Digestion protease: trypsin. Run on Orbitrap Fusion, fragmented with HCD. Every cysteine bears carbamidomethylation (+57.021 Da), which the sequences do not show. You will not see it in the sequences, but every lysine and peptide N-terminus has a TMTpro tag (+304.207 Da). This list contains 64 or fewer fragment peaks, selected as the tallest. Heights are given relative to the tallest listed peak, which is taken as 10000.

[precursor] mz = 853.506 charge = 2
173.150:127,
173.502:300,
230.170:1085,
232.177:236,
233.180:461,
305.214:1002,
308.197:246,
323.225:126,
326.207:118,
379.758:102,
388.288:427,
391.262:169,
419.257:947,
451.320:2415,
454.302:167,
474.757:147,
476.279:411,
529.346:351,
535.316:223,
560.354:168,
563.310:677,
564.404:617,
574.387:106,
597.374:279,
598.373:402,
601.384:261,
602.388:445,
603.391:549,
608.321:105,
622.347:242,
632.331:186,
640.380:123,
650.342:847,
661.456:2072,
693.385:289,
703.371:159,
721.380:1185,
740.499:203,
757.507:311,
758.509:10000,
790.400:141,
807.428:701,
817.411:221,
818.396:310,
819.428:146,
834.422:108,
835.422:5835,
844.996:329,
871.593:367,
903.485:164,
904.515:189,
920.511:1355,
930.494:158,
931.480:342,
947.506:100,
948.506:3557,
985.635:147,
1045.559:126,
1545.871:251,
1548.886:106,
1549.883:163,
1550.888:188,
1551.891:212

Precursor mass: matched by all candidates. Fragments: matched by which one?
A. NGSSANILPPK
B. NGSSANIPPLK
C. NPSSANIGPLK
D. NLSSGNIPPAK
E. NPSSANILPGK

(B)

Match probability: 0.99
Annotation:
y4 758.509
b6 835.422
b7 948.506
y1 451.320
y3 661.456
a7 920.511
b5 721.380
intact tag 305.214
b1 419.257
b4 650.342
a6 807.428
b3 563.310
y2 564.404
b2 476.279
y5 871.593
b7-NH3 931.480
parent-NH3++ 844.996
b6-NH3 818.396
a5 693.385
IPP internal 308.197
a4 622.347
a3 535.316
b6-H2O 817.411
y4-H2O 740.499
b4-H2O 632.331
a1 391.262
b5-H2O 703.371
b7-H2O 930.494
y6 985.635
b8 1045.559